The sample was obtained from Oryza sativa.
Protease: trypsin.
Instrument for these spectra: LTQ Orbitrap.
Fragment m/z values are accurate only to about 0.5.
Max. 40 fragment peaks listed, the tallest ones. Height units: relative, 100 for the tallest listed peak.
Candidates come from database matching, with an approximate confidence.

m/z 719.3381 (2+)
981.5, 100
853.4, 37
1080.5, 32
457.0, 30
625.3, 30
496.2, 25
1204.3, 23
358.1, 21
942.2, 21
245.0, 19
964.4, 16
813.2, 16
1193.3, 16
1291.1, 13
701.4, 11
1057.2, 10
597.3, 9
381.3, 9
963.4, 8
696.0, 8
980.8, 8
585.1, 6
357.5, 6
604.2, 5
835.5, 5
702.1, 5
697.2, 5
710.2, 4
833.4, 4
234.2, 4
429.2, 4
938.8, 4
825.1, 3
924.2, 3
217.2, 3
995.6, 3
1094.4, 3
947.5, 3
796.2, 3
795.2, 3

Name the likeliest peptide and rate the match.
DELVQEVEDFSK
Reliability: almost certain

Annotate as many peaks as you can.
y2 (234.2) | b2 (245.0) | b3 (358.1) | y3 (381.3) | a4 (429.2) | b4 (457.0) | y4 (496.2) | b5 (585.1) | y10^2+ (597.3) | y5 (625.3) | b6-H2O (696.0) | parent-H2O^2+ (710.2) | b7-H2O (795.2) | b7-NH3 (796.2) | b7 (813.2) | y7 (853.4) | b8-H2O (924.2) | b8 (942.2) | y8-H2O (963.4) | y8-NH3 (964.4) | y8 (981.5) | b9 (1057.2) | y9 (1080.5) | y10 (1193.3) | b10 (1204.3)

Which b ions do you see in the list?
b2, b3, b4, b5, b7, b8, b9 and b10.

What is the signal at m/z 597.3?
m/z 597.3 = y10^2+; the last 10 residues (LVQEVEDFSK), charge 2+.

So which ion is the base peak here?
m/z 981.5: y8, the last 8 residues (QEVEDFSK), charge 1+.

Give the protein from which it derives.
Protein-lysine N-methyltransferase OsJ_03050 (OsJ_03050, B9EYN9), residues 283 to 294; the same sequence is also encoded elsewhere (other genes: 1).